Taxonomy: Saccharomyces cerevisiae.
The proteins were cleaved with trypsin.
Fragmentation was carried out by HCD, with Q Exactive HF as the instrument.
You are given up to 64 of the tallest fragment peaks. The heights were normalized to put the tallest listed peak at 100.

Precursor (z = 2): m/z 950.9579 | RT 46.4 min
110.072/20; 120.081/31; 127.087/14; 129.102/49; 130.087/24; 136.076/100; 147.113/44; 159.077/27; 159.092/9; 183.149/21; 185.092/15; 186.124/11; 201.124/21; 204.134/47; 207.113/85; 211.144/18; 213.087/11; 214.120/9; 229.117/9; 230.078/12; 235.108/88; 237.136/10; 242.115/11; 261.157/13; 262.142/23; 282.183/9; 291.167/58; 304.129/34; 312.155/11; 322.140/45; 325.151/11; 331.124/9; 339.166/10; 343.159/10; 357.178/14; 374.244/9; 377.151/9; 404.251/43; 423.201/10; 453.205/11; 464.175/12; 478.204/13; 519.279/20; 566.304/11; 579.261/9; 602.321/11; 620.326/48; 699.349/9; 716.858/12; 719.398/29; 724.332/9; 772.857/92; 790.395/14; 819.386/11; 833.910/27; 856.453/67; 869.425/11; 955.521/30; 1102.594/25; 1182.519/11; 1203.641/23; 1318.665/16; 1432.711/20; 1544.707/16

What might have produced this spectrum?
#1 YASFNDTFVHVTDLSGK	0.99

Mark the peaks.
- imm Y, 136.076
- b2, 235.108
- a2, 207.113
- y8, 856.453
- y3, 291.167
- y1-H2O, 129.102
- y6, 620.326
- y2, 204.134
- b3, 322.140
- y1, 147.113
- y4, 404.251
- b3-H2O, 304.129
- imm F, 120.081
- y9, 955.521
- y7, 719.398
- internal-AS, 159.077
- y15^2, 833.910
- y10, 1102.594
- y1-NH3, 130.087
- y11, 1203.641
- internal-VT, 201.124
- imm H, 110.072
- y5, 519.279
- y13, 1432.711
- y12, 1318.665
- y14^2, 790.395
- y13^2, 716.858
- internal-SFND, 464.175
- internal-ND, 230.078
- y16^2, 869.425
- b10, 1182.519
- y2-H2O, 186.124
- y11^2, 602.321
- internal-VH, 237.136
- internal-DL, 229.117
- internal-NDT, 331.124